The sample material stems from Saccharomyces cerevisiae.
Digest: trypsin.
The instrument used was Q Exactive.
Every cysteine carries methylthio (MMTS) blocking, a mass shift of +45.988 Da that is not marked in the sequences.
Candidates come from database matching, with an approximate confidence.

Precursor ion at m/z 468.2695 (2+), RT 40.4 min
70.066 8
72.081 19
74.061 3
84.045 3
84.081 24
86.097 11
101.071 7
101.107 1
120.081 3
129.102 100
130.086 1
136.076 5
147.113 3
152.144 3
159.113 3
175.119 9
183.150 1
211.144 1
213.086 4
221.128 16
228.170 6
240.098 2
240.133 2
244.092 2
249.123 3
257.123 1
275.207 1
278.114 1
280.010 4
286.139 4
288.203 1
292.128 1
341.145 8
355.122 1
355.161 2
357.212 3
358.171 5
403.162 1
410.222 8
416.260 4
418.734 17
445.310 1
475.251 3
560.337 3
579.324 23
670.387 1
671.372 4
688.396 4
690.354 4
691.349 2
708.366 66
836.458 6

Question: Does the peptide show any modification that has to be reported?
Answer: No.

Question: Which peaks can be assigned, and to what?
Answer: 175.119 y1 | 288.203 y2 | 416.260 y3 | 579.324 y4 | 708.366 y5 | 836.458 y6 | 418.734 y6^2 | 228.170 b2 | 357.212 b3 | 690.354 y5-18 | 410.222 y6-17^2 | 211.144 b2-17 | 292.128 internal-YQ | 72.081 imm. V | 84.045 imm. E-18 | 84.081 imm. K-17 | 86.097 imm. L/I | 101.071 imm. Q | 101.107 imm. K | 136.076 imm. Y

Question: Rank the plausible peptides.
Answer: VKEYQLR (secure, 99%)